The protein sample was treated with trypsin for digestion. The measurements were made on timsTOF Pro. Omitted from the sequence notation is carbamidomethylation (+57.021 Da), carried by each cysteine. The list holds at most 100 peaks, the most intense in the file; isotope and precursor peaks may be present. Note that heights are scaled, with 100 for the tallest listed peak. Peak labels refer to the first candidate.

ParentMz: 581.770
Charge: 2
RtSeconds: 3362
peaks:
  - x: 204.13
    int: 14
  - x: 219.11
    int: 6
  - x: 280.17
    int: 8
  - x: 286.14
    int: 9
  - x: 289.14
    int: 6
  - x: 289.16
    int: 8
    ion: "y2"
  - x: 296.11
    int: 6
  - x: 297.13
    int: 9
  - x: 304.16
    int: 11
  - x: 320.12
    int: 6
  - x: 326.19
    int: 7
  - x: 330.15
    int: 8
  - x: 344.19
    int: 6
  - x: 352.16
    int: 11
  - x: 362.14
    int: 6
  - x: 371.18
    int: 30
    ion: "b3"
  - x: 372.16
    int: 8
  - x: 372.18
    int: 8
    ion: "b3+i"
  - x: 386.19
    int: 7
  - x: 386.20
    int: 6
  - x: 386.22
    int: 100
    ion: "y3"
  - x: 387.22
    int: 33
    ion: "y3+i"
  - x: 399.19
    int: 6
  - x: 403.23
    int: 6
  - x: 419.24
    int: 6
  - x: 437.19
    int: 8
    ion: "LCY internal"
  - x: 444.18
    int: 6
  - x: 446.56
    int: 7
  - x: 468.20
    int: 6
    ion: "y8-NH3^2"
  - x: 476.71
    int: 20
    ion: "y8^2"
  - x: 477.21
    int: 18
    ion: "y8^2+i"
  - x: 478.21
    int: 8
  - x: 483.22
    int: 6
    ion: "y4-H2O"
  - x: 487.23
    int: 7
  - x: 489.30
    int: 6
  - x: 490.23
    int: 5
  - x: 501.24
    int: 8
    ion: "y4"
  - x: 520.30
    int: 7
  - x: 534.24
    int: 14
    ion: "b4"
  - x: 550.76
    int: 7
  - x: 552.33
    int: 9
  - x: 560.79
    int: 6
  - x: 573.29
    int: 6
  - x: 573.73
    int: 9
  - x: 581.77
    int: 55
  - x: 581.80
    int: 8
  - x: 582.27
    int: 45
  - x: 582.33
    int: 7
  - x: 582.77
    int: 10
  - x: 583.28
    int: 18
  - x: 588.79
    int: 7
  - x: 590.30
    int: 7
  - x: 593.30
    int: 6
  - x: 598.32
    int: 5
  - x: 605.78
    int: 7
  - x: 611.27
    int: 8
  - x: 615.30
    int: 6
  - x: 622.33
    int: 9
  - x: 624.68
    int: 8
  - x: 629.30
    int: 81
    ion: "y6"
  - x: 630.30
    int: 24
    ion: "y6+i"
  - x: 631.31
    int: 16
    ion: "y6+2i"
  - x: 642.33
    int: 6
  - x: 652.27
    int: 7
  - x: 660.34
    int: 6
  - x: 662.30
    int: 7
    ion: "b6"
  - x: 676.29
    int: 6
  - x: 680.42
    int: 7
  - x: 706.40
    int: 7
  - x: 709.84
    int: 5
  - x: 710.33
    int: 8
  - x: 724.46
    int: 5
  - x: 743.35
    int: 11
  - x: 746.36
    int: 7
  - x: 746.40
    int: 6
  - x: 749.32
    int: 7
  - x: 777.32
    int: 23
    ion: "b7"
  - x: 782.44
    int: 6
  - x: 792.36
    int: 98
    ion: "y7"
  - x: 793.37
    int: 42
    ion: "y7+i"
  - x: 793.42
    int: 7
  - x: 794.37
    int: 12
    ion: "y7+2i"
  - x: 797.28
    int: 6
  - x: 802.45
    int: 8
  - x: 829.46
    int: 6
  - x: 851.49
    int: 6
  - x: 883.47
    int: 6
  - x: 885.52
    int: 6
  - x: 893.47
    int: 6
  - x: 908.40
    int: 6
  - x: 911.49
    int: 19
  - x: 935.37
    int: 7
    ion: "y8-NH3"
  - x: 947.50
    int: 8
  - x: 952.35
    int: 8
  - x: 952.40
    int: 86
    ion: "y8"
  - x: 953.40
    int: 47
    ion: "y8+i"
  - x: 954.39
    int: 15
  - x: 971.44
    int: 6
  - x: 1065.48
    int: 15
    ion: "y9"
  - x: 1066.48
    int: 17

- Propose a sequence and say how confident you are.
  PLCYGADPNR [near certain]

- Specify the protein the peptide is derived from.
  Uncharacterized protein (EDS130_LOCUS24359, A0A814V4W8, Adineta ricciae), residues 633 to 642; it is shared, with other genes numbering 3.

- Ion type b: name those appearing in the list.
  b3, b4, b6 and b7.

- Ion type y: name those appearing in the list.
  y2, y3, y4, y6, y7, y8 and y9.

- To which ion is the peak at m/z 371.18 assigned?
  The signal at m/z 371.18 corresponds to b3, namely the first 3 residues (PLC), charge 1+.